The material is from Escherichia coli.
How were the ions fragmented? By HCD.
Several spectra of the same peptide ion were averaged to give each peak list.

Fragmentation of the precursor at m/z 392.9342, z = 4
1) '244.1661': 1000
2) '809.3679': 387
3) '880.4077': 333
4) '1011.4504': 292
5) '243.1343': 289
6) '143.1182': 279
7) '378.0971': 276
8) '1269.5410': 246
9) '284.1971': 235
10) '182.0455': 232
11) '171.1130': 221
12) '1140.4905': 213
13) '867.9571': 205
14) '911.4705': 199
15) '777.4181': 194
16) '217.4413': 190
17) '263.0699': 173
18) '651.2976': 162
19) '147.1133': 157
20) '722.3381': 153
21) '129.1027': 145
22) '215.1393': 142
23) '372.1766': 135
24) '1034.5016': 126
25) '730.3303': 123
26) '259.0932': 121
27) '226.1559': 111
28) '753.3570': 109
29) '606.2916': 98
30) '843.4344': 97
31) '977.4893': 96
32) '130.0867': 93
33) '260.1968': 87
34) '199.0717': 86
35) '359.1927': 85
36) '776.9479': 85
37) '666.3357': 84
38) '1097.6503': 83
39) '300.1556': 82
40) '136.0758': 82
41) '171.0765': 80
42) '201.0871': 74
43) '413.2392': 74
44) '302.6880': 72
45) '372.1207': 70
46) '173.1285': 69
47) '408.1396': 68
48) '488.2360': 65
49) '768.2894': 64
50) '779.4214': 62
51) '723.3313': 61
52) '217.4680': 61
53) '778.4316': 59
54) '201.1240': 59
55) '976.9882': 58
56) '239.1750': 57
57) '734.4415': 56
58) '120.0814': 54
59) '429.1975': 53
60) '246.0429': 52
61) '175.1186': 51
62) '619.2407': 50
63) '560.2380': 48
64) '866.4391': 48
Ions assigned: 147.1133 is y1 +K, 244.1661 is y2 +P, 359.1927 is y3 +D, 488.2360 is y4 +E, 651.2976 is y5 +Y, 722.3381 is y6 +A, 809.3679 is y7 +S, 880.4077 is y8 +A, 171.1130 is b2 +GL, 284.1971 is b3 +I, 413.2392 is b4 +E, 129.1027 is y1-H2O, 130.0867 is y1-NH3, 226.1559 is y2-H2O, 143.1182 is a2, 372.1766 is IEE internal, 408.1396 is YED internal, 136.0758 is immonium Y, 723.3313 is y6 isotope
Suggested sequence: GLIEEM(ox)ASAYEDPK (confidence 0.99)
Calculated monoisotopic mass: 1567.7076 Da; Share of listed intensity explained: 43%; Order not fixed by the main ion series: G1-L2, E5-M6